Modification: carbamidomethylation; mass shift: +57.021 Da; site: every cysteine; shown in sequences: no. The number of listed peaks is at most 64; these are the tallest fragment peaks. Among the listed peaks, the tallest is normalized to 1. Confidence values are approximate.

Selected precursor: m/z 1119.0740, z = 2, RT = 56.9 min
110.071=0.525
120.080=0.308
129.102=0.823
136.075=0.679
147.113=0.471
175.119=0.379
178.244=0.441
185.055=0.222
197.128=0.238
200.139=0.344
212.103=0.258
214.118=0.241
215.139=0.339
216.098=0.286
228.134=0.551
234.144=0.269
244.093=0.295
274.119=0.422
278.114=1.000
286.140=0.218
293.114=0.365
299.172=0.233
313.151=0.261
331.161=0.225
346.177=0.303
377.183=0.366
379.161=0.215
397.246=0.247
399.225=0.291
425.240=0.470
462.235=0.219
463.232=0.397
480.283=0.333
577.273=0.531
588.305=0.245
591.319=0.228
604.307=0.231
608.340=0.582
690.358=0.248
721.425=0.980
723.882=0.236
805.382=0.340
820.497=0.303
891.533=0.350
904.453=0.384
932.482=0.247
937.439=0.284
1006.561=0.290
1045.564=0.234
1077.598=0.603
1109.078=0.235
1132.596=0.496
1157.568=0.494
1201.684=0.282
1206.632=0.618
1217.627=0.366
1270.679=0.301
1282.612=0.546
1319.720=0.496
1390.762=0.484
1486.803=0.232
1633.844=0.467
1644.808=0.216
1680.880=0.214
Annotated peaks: 147.113 [y1+], 480.283 [y4+], 608.340 [y5+], 721.425 [y6+], 820.497 [y7+], 891.533 [y8+], 1006.561 [y9+], 1077.598 [y10+], 1206.632 [y11+], 1319.720 [y12+], 1390.762 [y13+], 1633.844 [y15+], 278.114 [b2+], 377.183 [b3+], 604.307 [b5+], 129.102 [y1-H2O+], 591.319 [y5-NH3+], 286.140 [int(DAV)], 299.172 [int(IQG)], 399.225 [int(DAVI)], 462.235 [int(IQGY)], 136.075 [imm. Y]
Suggested sequence: SW[Trp->Kynurenin]VNINEALEADAVIQGYIK
Conf.: 85%
Mods: oxidation to kynurenine on W2; Calculated mass: 2236.1376 Da; Intensity explained: 43%; Backbone bonds with an ion: 14 of 19; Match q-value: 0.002; Precursor neutral mass: 2236.133 Da; Order not shown by the fragments: S1-W2, N4-I5, N6-E7, G17-I19

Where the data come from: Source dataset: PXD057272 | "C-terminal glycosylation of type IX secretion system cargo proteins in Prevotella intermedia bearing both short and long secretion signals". The sample was taken from Prevotella intermedia ATCC 25611 = DSM 20706. The digesting enzyme was trypsin. Spectra were acquired on Orbitrap Fusion Lumos.